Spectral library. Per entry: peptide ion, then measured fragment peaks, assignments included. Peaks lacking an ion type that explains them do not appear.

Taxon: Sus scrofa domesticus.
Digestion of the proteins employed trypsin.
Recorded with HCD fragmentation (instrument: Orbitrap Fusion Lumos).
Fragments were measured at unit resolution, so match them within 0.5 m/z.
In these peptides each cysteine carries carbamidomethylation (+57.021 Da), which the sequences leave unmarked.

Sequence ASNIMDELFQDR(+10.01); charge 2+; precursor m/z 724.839
185.17;13% <y1>
256.03;15% <b3-NH3>
273.10;41% <b3>
300.17;23% <y2>
358.13;29% <a4>
368.26;12% <b4-H2O>
386.02;12% <b4>
575.18;15% <y4>
688.32;22% <y5>
932.30;61% <y7>
933.35;23% <y7 13C>
1063.37;100% <y8>
1064.44;32% <y8 13C>
P(correct): 0.99